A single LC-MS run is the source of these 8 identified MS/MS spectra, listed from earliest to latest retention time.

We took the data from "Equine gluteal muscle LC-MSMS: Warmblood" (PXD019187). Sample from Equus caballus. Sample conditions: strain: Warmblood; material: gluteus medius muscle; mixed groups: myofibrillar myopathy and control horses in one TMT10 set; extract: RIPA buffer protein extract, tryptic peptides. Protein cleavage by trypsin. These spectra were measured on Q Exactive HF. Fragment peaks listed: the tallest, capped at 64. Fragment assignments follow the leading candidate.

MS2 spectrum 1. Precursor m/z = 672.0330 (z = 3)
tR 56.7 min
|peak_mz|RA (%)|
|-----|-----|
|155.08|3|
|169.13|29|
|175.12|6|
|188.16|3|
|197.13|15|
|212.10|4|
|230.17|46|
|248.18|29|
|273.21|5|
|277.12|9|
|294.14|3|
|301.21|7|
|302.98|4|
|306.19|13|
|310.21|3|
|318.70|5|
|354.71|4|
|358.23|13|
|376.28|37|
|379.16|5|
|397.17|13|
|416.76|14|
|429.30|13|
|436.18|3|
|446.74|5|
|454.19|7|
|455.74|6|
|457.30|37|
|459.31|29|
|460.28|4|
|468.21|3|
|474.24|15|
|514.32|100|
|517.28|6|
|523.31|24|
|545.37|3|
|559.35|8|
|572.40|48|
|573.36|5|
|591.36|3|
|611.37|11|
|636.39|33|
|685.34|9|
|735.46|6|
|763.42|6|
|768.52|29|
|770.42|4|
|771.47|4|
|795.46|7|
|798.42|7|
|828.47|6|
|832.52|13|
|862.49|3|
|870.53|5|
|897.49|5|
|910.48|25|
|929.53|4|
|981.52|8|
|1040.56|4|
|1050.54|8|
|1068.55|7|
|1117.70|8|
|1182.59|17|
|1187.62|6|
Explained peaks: 376.28 -> y1, 523.31 -> y2, 636.39 -> y3, 318.70 -> y3^2+, 735.46 -> y4, 832.52 -> y5, 416.76 -> y5^2+, 301.21 -> b1, 358.23 -> b2, 457.30 -> b3, 514.32 -> b4, 611.37 -> b5, 795.46 -> b7, 910.48 -> b8, 981.52 -> b9, 1068.55 -> b10, 1182.59 -> b11, 459.31 -> y2-CH4SO, 572.40 -> y3-CH4SO, 768.52 -> y5-CH4SO, 929.53 -> y6-NH3, 1050.54 -> b10-H2O, 273.21 -> a1, 429.30 -> a3, 1040.56 -> a10, 155.08 -> internal GP, 169.13 -> internal PV-CO, 197.13 -> internal PV, 212.10 -> internal NP, 310.21 -> internal PVL, 397.17 -> internal PPSD, 468.21 -> internal PPSDA, 230.17 -> cleaved tag
Interpretation: (tmt)-AGVGPPSDASNPVLM(ox)K(tmt)
ID confidence: 99%
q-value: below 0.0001; Order not shown by the fragments: P6-S7

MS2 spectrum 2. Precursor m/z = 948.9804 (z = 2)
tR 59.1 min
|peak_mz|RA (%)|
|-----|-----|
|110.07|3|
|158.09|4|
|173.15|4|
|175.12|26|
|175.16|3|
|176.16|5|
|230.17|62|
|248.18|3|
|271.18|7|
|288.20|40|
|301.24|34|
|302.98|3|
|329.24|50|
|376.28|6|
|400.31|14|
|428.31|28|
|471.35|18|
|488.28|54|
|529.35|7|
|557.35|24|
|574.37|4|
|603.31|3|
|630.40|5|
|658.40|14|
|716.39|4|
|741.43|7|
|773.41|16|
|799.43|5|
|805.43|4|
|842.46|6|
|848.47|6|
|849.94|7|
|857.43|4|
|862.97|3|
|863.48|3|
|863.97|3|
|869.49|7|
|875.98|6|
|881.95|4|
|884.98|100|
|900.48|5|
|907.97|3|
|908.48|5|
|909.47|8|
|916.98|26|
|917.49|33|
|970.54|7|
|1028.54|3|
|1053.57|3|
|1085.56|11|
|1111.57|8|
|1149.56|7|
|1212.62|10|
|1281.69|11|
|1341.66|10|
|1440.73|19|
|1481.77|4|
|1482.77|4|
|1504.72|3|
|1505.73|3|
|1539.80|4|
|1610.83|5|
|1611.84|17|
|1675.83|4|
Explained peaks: 175.12 -> y1, 288.20 -> y2, 488.28 -> y4, 603.31 -> y5, 716.39 -> y6, 329.24 -> b1, 428.31 -> b2, 557.35 -> b3, 658.40 -> b4, 805.43 -> b5, 158.09 -> y1-NH3, 271.18 -> y2-NH3, 799.43 -> y7-CH4SO, 900.48 -> y8-CH4SO, 1028.54 -> y9-CH4SO, 1504.72 -> y13-CH4SO, 741.43 -> b5-CH4SO, 869.49 -> b6-CH4SO, 970.54 -> b7-CH4SO, 301.24 -> a1, 400.31 -> a2, 529.35 -> a3, 630.40 -> a4, 916.98 -> prec-CH4SO^2+, 230.17 -> cleaved tag, 917.49 -> prec-CH4SO^2+ isotope, 1505.73 -> y13-CH4SO isotope
Interpretation: (tmt)-VVETM(ox)QTM(ox)LDAEIR
ID confidence: 99%
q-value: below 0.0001; Order not shown by the fragments: Q6-M8, A11-E12

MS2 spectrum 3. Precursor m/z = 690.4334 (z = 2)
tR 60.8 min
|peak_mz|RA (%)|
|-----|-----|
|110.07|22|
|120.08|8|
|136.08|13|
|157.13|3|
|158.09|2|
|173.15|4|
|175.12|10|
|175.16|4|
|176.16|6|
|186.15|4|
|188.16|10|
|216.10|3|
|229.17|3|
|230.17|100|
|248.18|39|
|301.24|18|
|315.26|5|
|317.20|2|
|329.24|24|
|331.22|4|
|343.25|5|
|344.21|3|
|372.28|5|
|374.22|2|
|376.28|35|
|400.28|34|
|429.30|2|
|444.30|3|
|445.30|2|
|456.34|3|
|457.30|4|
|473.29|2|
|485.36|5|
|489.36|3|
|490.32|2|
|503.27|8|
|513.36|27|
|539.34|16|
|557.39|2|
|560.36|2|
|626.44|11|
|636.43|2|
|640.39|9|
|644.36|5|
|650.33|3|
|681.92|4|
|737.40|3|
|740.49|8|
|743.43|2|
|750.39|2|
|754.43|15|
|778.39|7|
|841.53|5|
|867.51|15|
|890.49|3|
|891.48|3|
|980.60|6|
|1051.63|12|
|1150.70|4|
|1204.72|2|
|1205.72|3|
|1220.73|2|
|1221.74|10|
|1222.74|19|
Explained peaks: 376.28 -> y1, 539.34 -> y2, 640.39 -> y3, 754.43 -> y4, 867.51 -> y5, 980.60 -> y6, 1051.63 -> y7, 329.24 -> b1, 400.28 -> b2, 513.36 -> b3, 626.44 -> b4, 740.49 -> b5, 841.53 -> b6, 737.40 -> y4-NH3, 301.24 -> a1, 372.28 -> a2, 485.36 -> a3, 681.92 -> prec-NH3^2+, 216.10 -> internal NT, 136.08 -> imm. Y, 230.17 -> cleaved tag
Interpretation: (tmt)-VAIINTYK(tmt)
ID confidence: 99%
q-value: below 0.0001; Order not shown by the fragments: none

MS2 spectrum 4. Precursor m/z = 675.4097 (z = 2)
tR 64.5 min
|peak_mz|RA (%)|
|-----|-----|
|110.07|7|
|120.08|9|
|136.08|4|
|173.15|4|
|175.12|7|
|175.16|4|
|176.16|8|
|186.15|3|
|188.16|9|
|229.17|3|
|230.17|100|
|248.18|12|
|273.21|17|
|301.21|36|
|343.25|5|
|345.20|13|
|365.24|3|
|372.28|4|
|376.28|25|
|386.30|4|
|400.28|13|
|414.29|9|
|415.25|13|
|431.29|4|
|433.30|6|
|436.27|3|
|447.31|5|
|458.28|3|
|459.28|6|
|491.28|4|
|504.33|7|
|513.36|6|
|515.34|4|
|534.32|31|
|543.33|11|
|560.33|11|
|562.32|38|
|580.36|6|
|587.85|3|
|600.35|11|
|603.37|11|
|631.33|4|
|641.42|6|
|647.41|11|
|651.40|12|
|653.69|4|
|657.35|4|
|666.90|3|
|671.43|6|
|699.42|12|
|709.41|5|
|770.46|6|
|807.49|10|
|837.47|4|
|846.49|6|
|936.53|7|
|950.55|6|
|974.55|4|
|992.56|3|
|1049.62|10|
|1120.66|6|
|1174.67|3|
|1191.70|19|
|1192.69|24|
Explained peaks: 376.28 -> y1, 504.33 -> y2, 651.40 -> y3, 807.49 -> y5, 936.53 -> y6, 1049.62 -> y7, 301.21 -> b1, 414.29 -> b2, 543.33 -> b3, 600.35 -> b4, 699.42 -> b5, 846.49 -> b6, 974.55 -> b7, 273.21 -> a1, 386.30 -> a2, 515.34 -> a3, 671.43 -> a5, 666.90 -> prec-NH3^2+, 120.08 -> imm. F, 230.17 -> cleaved tag
Interpretation: (tmt)-ALEGVFQK(tmt)
ID confidence: 99%
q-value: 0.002; Order not shown by the fragments: none

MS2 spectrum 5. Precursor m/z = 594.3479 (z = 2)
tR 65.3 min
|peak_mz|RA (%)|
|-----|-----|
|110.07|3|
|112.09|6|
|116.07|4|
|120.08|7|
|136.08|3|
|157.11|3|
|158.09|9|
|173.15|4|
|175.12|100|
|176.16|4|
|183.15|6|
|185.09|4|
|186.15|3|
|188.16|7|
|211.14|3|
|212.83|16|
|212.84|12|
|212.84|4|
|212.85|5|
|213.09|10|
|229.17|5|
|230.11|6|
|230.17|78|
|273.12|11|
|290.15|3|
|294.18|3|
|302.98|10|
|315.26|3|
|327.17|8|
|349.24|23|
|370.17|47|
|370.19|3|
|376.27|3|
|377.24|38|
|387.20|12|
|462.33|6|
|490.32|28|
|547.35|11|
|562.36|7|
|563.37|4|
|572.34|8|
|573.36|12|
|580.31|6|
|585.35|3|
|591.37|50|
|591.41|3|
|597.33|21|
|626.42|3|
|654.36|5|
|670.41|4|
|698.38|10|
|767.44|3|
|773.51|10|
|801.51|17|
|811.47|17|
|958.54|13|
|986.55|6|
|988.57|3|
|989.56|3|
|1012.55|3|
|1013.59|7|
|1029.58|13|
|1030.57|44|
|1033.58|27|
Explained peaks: 175.12 -> y1, 290.15 -> y2, 387.20 -> y3, 597.33 -> y5, 698.38 -> y6, 811.47 -> y7, 377.24 -> b1, 490.32 -> b2, 591.37 -> b3, 801.51 -> b5, 1013.59 -> b7, 157.11 -> y1-H2O, 158.09 -> y1-NH3, 273.12 -> y2-NH3, 370.17 -> y3-NH3, 580.31 -> y5-NH3, 573.36 -> b3-H2O, 670.41 -> b4-H2O, 349.24 -> a1, 462.33 -> a2, 563.37 -> a3, 773.51 -> a5, 585.35 -> prec-H2O^2+, 183.15 -> internal PL-CO, 185.09 -> internal PD-CO, 211.14 -> internal PL, 213.09 -> internal PD, 112.09 -> imm. R-NH3, 120.08 -> imm. F, 230.17 -> cleaved tag
Interpretation: (tmt)-FLTPLPDR
ID confidence: 99%
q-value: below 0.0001; Order not shown by the fragments: P4-L5

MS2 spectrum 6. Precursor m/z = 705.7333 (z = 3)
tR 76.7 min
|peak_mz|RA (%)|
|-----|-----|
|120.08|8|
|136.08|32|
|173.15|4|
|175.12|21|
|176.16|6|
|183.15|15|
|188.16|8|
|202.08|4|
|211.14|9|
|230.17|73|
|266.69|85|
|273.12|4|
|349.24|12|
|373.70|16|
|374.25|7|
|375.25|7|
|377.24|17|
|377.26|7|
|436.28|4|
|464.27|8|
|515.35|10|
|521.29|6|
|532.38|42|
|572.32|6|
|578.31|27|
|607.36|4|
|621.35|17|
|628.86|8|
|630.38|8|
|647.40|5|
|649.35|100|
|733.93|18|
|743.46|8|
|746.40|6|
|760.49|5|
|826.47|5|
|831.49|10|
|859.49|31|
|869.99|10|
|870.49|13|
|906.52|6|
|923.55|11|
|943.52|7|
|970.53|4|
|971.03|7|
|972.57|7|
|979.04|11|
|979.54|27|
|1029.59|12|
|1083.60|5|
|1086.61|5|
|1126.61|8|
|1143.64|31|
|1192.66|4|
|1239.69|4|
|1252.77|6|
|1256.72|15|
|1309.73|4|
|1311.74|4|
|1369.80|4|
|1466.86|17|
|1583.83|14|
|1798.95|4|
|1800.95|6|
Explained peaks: 175.12 -> y1, 532.38 -> y2, 266.69 -> y2^2+, 647.40 -> y3, 760.49 -> y4, 923.55 -> y5, 1086.61 -> y6, 1143.64 -> y7, 572.32 -> y7^2+, 1256.72 -> y8, 628.86 -> y8^2+, 1369.80 -> y9, 1466.86 -> y10, 733.93 -> y10^2+, 826.47 -> y13^2+, 869.99 -> y14^2+, 377.24 -> b1, 464.27 -> b2, 521.29 -> b3, 578.31 -> b4, 649.35 -> b5, 746.40 -> b6, 859.49 -> b7, 972.57 -> b8, 1029.59 -> b9, 1192.66 -> b10, 1583.83 -> b13, 515.35 -> y2-NH3, 630.38 -> y3-NH3, 743.46 -> y4-NH3, 906.52 -> y5-NH3, 1126.61 -> y7-NH3, 1239.69 -> y8-NH3, 349.24 -> a1, 436.28 -> a2, 621.35 -> a5, 831.49 -> a7, 183.15 -> internal PI-CO, 202.08 -> internal SGG, 211.14 -> internal PI, 273.12 -> internal SGGA, 120.08 -> imm. F, 136.08 -> imm. Y, 230.17 -> cleaved tag, 870.49 -> y14^2+ isotope
Interpretation: (tmt)-FSGGAPILGYYIDK(tmt)R
ID confidence: 99%
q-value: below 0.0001; Order not shown by the fragments: none

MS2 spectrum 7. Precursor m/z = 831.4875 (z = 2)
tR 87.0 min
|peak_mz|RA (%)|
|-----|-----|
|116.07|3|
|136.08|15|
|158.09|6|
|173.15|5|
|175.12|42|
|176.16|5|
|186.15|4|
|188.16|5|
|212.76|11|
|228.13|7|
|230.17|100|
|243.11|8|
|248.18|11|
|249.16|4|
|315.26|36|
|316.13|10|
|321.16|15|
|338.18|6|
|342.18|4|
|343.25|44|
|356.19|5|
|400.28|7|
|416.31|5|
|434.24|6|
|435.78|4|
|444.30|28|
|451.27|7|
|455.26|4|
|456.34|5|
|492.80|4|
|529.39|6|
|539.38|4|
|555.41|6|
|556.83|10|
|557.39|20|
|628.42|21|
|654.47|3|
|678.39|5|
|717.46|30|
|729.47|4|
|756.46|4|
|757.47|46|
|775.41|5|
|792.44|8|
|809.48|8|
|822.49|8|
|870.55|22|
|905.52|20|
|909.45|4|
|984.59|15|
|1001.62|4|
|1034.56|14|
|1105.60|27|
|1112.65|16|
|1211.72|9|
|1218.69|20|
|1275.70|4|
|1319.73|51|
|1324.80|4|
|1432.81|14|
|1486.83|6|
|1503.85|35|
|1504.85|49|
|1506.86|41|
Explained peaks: 175.12 -> y1, 338.18 -> y2, 451.27 -> y3, 678.39 -> y5, 792.44 -> y6, 905.52 -> y7, 1034.56 -> y8, 1105.60 -> y9, 1218.69 -> y10, 1319.73 -> y11, 343.25 -> b1, 444.30 -> b2, 557.39 -> b3, 628.42 -> b4, 757.47 -> b5, 870.55 -> b6, 984.59 -> b7, 1112.65 -> b8, 1211.72 -> b9, 1324.80 -> b10, 158.09 -> y1-NH3, 321.16 -> y2-NH3, 434.24 -> y3-NH3, 775.41 -> y6-NH3, 539.38 -> b3-H2O, 315.26 -> a1, 416.31 -> a2, 529.39 -> a3, 729.47 -> a5, 822.49 -> prec-H2O^2+, 228.13 -> internal LN, 243.11 -> internal NQ, 342.18 -> internal NQV, 356.19 -> internal LNQ, 455.26 -> internal LNQV, 136.08 -> imm. Y, 230.17 -> cleaved tag
Interpretation: (tmt)-LTLAELNQVLYR
ID confidence: 99%
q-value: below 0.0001; Order not shown by the fragments: none

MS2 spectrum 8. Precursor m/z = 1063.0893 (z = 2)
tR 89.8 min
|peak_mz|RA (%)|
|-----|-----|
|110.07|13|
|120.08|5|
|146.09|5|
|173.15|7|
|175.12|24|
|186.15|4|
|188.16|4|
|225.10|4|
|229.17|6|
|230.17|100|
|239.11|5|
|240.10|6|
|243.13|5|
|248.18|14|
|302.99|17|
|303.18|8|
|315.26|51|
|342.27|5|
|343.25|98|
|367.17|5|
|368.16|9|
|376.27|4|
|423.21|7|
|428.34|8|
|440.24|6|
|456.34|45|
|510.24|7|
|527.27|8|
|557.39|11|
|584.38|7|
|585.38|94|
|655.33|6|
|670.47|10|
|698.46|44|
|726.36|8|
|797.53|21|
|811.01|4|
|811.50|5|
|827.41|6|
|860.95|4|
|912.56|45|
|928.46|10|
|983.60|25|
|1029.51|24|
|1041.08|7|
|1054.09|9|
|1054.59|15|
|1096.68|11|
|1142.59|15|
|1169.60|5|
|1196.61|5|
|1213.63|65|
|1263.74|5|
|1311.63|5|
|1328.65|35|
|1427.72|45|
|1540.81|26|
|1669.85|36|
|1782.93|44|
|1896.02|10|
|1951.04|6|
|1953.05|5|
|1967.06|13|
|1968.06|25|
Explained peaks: 175.12 -> y1, 303.18 -> y2, 440.24 -> y3, 527.27 -> y4, 655.33 -> y5, 726.36 -> y6, 827.41 -> y7, 928.46 -> y8, 1029.51 -> y9, 1142.59 -> y10, 1213.63 -> y11, 1328.65 -> y12, 1427.72 -> y13, 1540.81 -> y14, 1669.85 -> y15, 1782.93 -> y16, 343.25 -> b1, 456.34 -> b2, 585.38 -> b3, 698.46 -> b4, 797.53 -> b5, 912.56 -> b6, 983.60 -> b7, 1096.68 -> b8, 423.21 -> y3-NH3, 510.24 -> y4-NH3, 1196.61 -> y11-NH3, 1311.63 -> y12-NH3, 315.26 -> a1, 428.34 -> a2, 557.39 -> a3, 670.47 -> a4, 1054.09 -> prec-H2O^2+, 1054.59 -> prec-NH3^2+, 225.10 -> internal SH, 243.13 -> internal IE, 110.07 -> imm. H, 230.17 -> cleaved tag
Interpretation: (tmt)-IIEIVDAITTTAQSHQR
ID confidence: 99%
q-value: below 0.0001; Order not shown by the fragments: none